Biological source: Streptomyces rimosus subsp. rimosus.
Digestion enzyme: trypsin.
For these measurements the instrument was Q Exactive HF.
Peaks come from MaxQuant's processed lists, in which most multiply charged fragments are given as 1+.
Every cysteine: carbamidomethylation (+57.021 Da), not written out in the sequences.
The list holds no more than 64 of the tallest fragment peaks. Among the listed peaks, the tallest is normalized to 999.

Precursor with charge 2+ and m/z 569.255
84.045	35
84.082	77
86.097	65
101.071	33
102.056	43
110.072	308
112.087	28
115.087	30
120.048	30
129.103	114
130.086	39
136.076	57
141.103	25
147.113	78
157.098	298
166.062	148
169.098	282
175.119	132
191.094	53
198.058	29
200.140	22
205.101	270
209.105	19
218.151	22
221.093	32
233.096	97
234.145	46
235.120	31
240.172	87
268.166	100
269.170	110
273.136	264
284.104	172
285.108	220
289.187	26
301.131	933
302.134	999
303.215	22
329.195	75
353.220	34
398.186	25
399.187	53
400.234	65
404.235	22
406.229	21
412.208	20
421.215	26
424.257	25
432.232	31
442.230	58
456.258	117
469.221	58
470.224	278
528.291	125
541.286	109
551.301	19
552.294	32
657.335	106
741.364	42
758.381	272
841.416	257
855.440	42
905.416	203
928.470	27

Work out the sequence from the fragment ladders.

A neutral mass of 1136.495 Da follows from the precursor at m/z 569.255 with charge 2+.

From the C-terminus, the y series, with water plus one proton (19.018) as its origin:
y1 175.119: +156.101 = R
y3 329.195: +154.076 = a mass that would fit G + P
y4 400.234: +71.039 = A
y5 528.291: +128.057 = Q
y6 657.335: +129.044 = E
y7 758.381: +101.046 = T
y8 905.416: +147.035 = M(+15.99)
Last y ion to whole peptide (MH+): 232.09 = a mass that would fit M + T

These steps get as far as (232.09 Da)M[Oxidation]TEQA(154.076 Da)R, leaving the gaps open.

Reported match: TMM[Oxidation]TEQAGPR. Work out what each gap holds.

TM accounts for the 232.09 gap (calc. 232.088).
GP accounts for the 154.076 gap (calc. 154.074).
The peptide's calculated mass is 1136.495 Da.

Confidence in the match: near certain, 99%
Interpreted peaks:
  84.045 immonium E-H2O
  101.071 immonium Q
  102.056 immonium E
  112.087 immonium R-NH3
  175.119 y1
  205.101 a2
  233.096 b2
  329.195 y3
  400.234 y4
  528.291 y5
  657.335 y6
  758.381 y7
  841.416 y8-CH4SO
  905.416 y8